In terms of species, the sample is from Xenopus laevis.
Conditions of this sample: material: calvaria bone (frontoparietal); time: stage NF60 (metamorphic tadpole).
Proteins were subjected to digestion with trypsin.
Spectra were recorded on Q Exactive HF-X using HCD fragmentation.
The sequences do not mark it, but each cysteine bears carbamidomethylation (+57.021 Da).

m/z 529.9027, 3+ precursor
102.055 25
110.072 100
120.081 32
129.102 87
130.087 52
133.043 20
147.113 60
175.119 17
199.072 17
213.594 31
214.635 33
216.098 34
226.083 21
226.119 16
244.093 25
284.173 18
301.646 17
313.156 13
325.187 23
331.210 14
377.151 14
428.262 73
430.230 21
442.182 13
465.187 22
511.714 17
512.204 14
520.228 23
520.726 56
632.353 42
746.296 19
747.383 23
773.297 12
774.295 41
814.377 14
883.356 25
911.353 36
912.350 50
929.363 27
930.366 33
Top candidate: ENCHGDKN(deam)GFPGVR
Reliability: moderate, 80%
Measured neutral mass: 1586.686 Da
Interpreted peaks: Imm-H at 110.072; y4 at 428.262; y6 at 632.353; a2 at 216.098; y4(2+) at 214.635; Imm-F at 120.081; b2 at 244.093; a1 at 102.055; y7 at 747.383; b2-H2O at 226.083; Imm-C(cam) at 133.043; y1 at 175.119; y3 at 331.210